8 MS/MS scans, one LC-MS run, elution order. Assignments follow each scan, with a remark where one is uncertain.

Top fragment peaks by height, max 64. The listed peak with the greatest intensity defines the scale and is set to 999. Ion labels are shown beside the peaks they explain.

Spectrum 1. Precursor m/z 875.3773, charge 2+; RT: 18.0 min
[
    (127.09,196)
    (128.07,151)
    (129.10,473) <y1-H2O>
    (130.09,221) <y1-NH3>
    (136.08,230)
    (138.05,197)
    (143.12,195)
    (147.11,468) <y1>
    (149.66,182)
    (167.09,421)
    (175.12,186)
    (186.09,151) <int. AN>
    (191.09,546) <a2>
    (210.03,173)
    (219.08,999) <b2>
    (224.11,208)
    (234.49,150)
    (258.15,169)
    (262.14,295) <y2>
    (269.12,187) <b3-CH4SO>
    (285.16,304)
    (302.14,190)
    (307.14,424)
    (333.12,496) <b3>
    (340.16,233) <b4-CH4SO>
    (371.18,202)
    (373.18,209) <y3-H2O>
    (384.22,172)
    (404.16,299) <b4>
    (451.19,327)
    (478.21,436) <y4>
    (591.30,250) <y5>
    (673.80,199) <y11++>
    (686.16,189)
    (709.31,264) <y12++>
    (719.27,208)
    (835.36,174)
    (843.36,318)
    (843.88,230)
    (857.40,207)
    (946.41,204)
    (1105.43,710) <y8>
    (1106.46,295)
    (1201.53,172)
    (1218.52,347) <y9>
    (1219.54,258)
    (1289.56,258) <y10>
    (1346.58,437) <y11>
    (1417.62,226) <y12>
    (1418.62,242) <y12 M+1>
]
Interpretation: M(+15.99)ANAGAIC(+57.02)C(+57.02)H(+57.02)LSEDK, 0.90
Modified residues: oxidation on M1, carbamidomethylation on C8, carbamidomethylation on C9 and carbamidomethylation on H10; Theoretical neutral mass: 1748.7280 Da; Bonds covered: 10 of 14; Neutral mass: 1748.740 Da

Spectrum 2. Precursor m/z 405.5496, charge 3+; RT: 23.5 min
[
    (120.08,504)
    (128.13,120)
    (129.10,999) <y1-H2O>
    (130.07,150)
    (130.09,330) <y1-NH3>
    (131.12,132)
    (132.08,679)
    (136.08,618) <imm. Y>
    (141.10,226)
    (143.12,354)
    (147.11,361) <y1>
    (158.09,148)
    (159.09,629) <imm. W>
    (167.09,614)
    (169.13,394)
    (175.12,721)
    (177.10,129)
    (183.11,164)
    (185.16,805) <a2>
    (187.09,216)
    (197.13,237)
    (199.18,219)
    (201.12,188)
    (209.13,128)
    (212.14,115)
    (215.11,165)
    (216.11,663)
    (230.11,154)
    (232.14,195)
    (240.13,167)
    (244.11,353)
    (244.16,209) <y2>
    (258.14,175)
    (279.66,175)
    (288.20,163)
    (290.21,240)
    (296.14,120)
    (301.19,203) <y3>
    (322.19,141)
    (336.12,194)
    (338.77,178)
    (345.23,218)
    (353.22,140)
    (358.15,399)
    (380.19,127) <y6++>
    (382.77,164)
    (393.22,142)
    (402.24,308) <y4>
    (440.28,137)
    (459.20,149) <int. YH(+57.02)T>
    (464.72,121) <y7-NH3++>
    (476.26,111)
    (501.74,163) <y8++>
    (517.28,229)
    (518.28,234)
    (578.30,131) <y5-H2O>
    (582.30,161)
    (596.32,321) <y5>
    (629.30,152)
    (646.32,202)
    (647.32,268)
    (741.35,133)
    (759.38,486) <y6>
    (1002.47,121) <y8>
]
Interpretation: IVGWYH(+57.02)TGPK, 0.90
Modified residues: carbamidomethylation on H6; Theoretical neutral mass: 1213.6244 Da; Bonds covered: 7 of 9; Neutral mass: 1213.627 Da

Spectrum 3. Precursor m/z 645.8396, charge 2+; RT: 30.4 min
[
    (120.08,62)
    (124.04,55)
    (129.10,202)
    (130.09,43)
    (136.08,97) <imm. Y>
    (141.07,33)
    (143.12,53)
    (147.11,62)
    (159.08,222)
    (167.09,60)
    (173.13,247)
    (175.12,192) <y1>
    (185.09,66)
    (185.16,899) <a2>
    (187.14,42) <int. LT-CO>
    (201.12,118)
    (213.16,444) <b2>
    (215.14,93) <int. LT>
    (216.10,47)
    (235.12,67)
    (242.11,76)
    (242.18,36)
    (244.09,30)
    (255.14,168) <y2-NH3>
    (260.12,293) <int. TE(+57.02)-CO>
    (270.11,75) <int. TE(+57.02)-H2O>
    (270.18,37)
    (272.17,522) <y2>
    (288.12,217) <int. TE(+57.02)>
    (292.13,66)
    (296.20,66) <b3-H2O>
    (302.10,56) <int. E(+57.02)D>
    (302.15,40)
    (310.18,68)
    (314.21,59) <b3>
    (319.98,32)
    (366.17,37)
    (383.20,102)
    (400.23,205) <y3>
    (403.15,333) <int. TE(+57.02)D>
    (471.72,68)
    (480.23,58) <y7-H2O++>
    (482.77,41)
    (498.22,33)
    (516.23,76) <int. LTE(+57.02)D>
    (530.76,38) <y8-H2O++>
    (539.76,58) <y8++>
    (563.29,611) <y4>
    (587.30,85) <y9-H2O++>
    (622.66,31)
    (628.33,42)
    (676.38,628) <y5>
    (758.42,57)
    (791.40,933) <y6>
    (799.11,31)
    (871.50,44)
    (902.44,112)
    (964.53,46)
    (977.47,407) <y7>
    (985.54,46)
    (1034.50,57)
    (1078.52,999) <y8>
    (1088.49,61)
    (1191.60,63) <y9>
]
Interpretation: VLTE(+57.02)DIYQPR, 0.75; or something else, 0.25
Neutral mass: 1289.665 Da

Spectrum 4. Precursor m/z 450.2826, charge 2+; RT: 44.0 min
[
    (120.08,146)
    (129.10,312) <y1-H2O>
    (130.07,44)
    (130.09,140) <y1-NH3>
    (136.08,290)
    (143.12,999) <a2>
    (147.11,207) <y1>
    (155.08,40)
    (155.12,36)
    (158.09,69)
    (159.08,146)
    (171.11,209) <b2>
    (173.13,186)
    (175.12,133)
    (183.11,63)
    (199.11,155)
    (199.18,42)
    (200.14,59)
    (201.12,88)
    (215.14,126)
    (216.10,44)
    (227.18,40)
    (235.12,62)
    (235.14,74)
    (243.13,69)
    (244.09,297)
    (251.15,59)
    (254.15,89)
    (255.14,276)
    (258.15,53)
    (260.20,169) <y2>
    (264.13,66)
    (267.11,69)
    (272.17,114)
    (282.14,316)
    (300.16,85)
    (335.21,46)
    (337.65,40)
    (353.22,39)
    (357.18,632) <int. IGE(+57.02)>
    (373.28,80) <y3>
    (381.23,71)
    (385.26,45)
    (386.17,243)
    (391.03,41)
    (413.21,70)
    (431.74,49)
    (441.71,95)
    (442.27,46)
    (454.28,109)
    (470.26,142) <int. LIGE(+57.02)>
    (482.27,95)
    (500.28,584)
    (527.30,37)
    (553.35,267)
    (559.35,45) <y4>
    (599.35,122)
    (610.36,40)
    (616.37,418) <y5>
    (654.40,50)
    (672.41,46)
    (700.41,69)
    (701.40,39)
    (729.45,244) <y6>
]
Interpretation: GLIGE(+57.02)IIK, 0.75; or something else, 0.25
Neutral mass: 898.551 Da

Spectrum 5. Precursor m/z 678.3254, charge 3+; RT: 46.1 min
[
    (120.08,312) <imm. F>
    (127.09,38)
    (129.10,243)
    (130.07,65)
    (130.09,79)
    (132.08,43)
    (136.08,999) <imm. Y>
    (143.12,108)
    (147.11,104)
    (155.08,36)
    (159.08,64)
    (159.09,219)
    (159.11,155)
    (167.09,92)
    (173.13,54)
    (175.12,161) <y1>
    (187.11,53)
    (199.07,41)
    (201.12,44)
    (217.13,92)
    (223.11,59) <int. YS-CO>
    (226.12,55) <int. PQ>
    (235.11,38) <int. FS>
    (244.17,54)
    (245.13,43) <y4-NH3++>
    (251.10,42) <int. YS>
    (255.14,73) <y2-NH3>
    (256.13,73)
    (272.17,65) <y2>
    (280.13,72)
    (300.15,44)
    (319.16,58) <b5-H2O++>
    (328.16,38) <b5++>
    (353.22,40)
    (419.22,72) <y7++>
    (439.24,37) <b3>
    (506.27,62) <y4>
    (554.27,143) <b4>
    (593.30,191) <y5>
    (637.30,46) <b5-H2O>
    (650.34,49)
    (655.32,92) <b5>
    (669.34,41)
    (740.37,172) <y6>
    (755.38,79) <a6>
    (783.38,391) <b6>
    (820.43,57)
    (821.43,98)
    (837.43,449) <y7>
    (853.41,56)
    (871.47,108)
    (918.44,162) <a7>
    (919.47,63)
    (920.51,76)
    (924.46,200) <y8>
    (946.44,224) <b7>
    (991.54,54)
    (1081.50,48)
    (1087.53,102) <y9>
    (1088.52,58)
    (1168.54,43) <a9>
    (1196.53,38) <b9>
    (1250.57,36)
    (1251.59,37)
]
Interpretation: (+57.02)-RPQDTQYYSPFSSFPR, 0.65; or RPQD(+57.02)TQYYSPFSSFPR, 0.05; or something else, 0.30
Neutral mass: 2031.954 Da

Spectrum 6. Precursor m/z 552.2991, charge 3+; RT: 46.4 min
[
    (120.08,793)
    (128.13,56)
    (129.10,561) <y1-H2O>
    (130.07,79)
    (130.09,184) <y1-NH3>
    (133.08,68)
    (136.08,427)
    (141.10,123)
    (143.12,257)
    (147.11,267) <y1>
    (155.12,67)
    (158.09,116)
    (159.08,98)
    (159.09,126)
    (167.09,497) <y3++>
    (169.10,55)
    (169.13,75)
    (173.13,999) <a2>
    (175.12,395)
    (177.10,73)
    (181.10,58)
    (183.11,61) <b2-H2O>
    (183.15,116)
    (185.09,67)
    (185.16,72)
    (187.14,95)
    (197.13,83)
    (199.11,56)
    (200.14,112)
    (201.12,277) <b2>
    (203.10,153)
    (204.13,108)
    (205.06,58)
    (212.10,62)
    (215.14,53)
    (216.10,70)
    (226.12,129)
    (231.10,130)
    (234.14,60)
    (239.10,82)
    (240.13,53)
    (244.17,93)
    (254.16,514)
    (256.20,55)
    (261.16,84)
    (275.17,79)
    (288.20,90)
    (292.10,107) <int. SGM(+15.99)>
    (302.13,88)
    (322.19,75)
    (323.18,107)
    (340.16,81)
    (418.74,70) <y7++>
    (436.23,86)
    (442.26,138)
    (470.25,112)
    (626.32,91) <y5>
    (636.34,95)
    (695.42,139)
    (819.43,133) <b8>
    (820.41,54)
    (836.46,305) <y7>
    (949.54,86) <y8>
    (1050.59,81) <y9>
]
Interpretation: SLSGM(+15.99)LTLPLH(+57.02)VGEK, 0.50; or SLSGM(+15.99)LTLPLHVGE(+57.02)K, 0.25; or something else, 0.25
Neutral mass: 1653.875 Da

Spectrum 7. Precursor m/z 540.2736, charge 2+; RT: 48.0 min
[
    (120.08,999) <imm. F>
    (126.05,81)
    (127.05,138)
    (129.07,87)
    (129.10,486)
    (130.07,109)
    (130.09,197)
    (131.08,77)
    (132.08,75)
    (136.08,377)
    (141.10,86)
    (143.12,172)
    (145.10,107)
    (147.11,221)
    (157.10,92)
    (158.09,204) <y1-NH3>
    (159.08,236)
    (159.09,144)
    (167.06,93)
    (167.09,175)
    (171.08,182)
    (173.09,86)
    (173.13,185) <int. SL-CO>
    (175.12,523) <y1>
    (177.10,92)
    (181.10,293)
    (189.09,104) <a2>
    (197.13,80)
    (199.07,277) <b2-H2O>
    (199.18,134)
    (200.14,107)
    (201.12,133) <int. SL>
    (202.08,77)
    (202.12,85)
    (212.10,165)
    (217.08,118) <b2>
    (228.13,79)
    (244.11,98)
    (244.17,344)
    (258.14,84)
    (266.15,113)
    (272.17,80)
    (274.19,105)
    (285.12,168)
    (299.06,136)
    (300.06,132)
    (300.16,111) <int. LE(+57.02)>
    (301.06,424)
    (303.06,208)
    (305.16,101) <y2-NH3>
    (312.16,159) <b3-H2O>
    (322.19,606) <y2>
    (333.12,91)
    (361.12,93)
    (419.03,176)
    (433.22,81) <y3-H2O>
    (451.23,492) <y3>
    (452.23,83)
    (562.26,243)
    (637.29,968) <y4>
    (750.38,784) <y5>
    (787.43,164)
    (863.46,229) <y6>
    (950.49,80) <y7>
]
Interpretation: ESLLE(+57.02)EFR, 0.75; or something else, 0.25
Neutral mass: 1078.533 Da

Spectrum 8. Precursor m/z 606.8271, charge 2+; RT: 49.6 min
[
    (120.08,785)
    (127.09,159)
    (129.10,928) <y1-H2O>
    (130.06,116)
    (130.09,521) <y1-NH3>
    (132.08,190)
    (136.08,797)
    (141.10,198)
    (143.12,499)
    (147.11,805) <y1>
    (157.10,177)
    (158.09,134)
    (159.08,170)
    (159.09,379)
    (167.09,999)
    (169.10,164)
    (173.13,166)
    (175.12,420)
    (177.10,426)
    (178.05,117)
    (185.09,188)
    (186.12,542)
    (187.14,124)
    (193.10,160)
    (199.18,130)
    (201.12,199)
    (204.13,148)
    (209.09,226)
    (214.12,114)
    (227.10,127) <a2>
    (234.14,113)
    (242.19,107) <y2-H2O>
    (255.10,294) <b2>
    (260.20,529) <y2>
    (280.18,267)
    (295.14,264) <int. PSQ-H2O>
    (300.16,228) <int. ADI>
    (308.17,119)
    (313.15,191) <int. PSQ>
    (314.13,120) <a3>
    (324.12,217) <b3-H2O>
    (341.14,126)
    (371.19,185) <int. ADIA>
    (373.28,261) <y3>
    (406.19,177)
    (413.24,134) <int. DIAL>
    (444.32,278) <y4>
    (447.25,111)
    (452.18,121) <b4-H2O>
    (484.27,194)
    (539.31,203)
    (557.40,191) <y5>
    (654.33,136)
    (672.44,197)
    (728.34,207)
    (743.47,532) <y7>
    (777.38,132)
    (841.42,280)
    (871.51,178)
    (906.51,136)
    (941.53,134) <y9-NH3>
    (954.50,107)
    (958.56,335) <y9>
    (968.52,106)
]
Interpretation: (+27.99)-EPSQADIALLK, 0.85; or something else, 0.15
Modified residues: formylation on the N-terminus; Theoretical neutral mass: 1211.6398 Da; Bonds covered: 7 of 10; Neutral mass: 1211.640 Da

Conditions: Proteins were cut into peptides with trypsin. Mass spectrometer Q Exactive HF, fragmentation HCD.